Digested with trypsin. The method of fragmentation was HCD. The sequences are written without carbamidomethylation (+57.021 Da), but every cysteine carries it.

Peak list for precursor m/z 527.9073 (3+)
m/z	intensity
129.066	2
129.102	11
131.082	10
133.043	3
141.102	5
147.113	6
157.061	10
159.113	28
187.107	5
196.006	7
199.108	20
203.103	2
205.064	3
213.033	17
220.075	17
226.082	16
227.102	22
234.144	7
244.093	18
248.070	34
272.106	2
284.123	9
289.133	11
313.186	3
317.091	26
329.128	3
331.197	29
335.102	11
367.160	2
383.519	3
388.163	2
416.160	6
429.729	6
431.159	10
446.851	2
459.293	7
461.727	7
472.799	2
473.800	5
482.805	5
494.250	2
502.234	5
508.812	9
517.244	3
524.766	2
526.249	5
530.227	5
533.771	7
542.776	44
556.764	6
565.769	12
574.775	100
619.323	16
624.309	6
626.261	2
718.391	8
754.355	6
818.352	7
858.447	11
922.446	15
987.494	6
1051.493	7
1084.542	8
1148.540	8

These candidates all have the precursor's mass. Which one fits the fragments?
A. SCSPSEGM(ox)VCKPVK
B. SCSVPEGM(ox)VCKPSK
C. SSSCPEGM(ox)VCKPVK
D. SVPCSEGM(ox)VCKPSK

Answer: B
Matches (b and y ions) = 4 for A, 16 for B, 1 for C and 12 for D.

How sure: 99%
Peak assignments:
129.102  y1-H2O
133.043  imm(C(cam))
147.113  y1
159.113  int. SV-CO
187.107  int. SV
199.108  int. PE-CO
205.064  int. GM(ox)
220.075  a2
227.102  int. PE
234.144  y2
248.070  b2
284.123  int. PEG
289.133  int. CK
313.186  y3-H2O
317.091  b3-H2O
331.197  y3
335.102  b3
416.160  b4-H2O
429.729  y8-CH4SO++
431.159  int. PEGM(ox)
459.293  y4
461.727  y8++
494.250  y9-CH4SO++
517.244  y9-H2O++
526.249  y9++
530.227  int. PEGM(ox)V
542.776  y10-CH4SO++
565.769  y10-H2O++
574.775  y10++
619.323  y5
624.309  y11++
626.261  b11++
718.391  y6
858.447  y8-CH4SO
922.446  y8
987.494  y9-CH4SO
1051.493  y9
1084.542  y10-CH4SO
1148.540  y10